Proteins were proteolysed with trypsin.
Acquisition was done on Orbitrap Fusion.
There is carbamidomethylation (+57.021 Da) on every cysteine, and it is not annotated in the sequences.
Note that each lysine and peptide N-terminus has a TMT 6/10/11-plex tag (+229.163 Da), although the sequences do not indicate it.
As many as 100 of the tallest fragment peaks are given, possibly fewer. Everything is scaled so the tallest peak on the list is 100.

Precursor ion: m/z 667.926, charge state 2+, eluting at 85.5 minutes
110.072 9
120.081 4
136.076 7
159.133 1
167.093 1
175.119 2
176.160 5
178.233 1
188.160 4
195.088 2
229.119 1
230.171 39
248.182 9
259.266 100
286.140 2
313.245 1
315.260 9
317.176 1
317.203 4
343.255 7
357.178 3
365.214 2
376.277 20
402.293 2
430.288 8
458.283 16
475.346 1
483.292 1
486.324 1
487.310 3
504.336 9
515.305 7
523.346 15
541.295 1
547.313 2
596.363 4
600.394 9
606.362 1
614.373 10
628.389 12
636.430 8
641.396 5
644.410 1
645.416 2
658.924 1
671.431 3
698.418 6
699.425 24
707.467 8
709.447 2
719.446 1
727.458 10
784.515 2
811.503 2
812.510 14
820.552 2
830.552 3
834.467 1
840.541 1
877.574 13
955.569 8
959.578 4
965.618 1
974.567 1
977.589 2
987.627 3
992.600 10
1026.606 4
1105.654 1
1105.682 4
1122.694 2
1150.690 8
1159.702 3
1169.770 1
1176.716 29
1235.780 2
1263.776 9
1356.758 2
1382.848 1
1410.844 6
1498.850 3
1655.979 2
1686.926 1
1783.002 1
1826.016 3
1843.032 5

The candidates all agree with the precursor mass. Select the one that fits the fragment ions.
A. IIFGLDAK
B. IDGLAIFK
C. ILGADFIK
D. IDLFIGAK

IDGLAIFK, labeled B. A count of matched b and y ions gives 4 for A, 14 for B, 6 for C and 7 for D.

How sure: firm
Explained peaks:
- 120.08: imm. F
- 230.17: cleaved tag
- 286.14: DGL internal
- 315.26: a1
- 343.26: b1
- 357.18: DGLA internal
- 376.28: y1
- 430.29: a2
- 458.28: b2
- 487.31: a3
- 515.31: b3
- 523.35: y2
- 600.39: a4
- 628.39: b4
- 636.43: y3
- 658.92: precursor-H2O^2
- 671.43: a5
- 699.43: b5
- 707.47: y4
- 784.52: a6
- 812.51: b6
- 820.55: y5
- 877.57: y6
- 959.58: b7
- 992.60: y7